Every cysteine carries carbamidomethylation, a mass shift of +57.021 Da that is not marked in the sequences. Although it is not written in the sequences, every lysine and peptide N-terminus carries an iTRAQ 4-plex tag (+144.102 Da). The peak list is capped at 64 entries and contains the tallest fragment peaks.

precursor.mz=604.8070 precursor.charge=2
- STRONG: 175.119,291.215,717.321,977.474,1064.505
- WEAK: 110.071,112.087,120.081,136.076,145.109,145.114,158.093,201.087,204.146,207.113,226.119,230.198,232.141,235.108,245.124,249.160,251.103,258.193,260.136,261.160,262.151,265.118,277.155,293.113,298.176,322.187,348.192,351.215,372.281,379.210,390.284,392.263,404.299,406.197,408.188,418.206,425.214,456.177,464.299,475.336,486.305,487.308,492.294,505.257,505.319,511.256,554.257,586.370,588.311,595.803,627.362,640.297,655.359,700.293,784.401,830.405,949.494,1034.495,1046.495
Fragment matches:
977.474 y(7)
717.321 y(5)
175.119 y(1)
492.294 b(3)
830.405 y(6)
425.214 y(3)
136.076 imm. Y
379.210 b(2)
232.141 b(1)
145.109 whole tag
784.401 b(5)
464.299 a(3)
245.124 y(2)-NH3
554.257 y(4)
293.113 YE internal
408.188 y(3)-NH3
655.359 b(4)
158.093 y(1)-NH3
204.146 a(1)
351.215 a(2)
262.151 y(2)
406.197 LYE internal
627.362 a(4)
120.081 imm. F
265.118 YE-CO internal
700.293 y(5)-NH3
1034.495 b(7)
277.155 LY internal
251.103 YS internal
249.160 LY-CO internal
112.087 imm. R-NH3
261.160 FL internal
595.803 p-H2O++
456.177 YEY internal
Candidate peptides: {"SFLYEYSR": "99%"}
Error: -0.1 ppm | Share of listed intensity explained: 57% | Cleavages seen: 7 of 7 | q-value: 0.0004 | Source protein: Albumin (ALB, P02769) | Precursor neutral mass: 1207.599 Da | Order not shown by the fragments: none

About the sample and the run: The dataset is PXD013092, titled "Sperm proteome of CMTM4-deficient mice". Species: Mus musculus. Recorded for this sample: material: sperm; itraq mix: Cmtm4 knockout and wild type. The protease here was trypsin. Analysis was carried out on Q Exactive.